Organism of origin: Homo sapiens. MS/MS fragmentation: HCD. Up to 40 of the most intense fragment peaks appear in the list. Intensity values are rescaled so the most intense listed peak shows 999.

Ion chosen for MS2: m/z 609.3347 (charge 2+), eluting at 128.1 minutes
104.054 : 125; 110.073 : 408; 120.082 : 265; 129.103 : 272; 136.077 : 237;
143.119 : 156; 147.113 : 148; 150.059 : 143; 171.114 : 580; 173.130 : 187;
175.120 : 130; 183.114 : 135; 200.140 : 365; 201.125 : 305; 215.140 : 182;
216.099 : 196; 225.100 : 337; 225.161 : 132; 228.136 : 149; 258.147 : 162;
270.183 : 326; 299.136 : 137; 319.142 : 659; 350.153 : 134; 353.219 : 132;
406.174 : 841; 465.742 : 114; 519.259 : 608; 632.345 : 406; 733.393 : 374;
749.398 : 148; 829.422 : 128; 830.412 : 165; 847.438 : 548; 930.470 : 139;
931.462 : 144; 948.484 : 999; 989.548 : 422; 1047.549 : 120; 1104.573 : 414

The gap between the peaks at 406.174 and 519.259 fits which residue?
Taking the difference yields 113.085, in agreement with leucine or isoleucine (L/I), residue mass 113.084.

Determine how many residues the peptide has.
Number of residues: 11.

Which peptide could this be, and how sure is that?
1. LGVTNTIISHY	high

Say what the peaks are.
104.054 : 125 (n/a); 110.073 : 408 (Imm-H); 120.082 : 265 (n/a); 129.103 : 272 (n/a); 136.077 : 237 (Imm-Y);
143.119 : 156 (a2); 147.113 : 148 (n/a); 150.059 : 143 (n/a); 171.114 : 580 (b2); 173.130 : 187 (internal VT-CO);
175.120 : 130 (n/a); 183.114 : 135 (internal VT-H2O); 200.140 : 365 (n/a); 201.125 : 305 (internal VT); 215.140 : 182 (internal TI);
216.099 : 196 (internal TN); 225.100 : 337 (internal SH); 225.161 : 132 (n/a); 228.136 : 149 (n/a); 258.147 : 162 (internal GVT);
270.183 : 326 (b3); 299.136 : 137 (n/a); 319.142 : 659 (y2); 350.153 : 134 (n/a); 353.219 : 132 (b4-H2O);
406.174 : 841 (y3); 465.742 : 114 (y8-H2O²⁺); 519.259 : 608 (y4); 632.345 : 406 (y5); 733.393 : 374 (y6);
749.398 : 148 (n/a); 829.422 : 128 (y7-H2O); 830.412 : 165 (y7-NH3); 847.438 : 548 (y7); 930.470 : 139 (y8-H2O);
931.462 : 144 (y8-NH3); 948.484 : 999 (y8); 989.548 : 422 (n/a); 1047.549 : 120 (y9); 1104.573 : 414 (y10)

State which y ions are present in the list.
y2, y3, y4, y5, y6, y7, y8, y9 and y10.

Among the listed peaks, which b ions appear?
b2 and b3.

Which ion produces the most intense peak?
The ion observed at m/z 948.484 is y8. It represents the last 8 residues (TNTIISHY), charge 1+.